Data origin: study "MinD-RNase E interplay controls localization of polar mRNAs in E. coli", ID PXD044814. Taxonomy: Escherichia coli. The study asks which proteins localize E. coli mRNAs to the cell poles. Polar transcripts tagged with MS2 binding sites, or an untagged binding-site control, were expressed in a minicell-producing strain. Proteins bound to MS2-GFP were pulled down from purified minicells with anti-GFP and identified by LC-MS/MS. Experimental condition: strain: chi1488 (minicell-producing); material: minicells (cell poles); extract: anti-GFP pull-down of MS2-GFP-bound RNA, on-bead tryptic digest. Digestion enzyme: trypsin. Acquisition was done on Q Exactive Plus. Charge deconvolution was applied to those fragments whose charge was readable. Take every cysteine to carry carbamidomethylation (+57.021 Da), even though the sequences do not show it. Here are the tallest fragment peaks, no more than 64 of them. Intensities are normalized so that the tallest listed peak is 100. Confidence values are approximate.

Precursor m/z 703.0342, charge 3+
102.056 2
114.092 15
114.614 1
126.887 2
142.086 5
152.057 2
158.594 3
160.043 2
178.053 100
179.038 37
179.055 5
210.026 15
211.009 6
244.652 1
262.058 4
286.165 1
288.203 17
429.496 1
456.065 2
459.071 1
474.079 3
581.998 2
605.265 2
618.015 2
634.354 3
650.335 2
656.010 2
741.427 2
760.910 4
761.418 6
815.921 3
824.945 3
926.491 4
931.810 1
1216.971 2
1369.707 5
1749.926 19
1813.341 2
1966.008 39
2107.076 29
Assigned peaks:
y17+ 1966.008
precursor+ 2107.076
y15+ 1749.926
y2+ 288.203
a1+ 114.092
y13++ iso1 761.418
b1+ 142.086
y13++ 760.910
y14++ 824.945
imm(E) 102.056
y17+++ 656.010
Suggested sequence: [+42.0106]-VDTTQTTTEKKLTQSDIR (prob. 90%)
Theoretical neutral mass: 2106.0804 Da; Mass error: +0.2 ppm; Cleavages seen: 5 of 17; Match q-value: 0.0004; Species: Escherichia coli; Precursor neutral mass: 2106.081 Da; Order taken from the database: D2-T3, T6-D16, I17-R18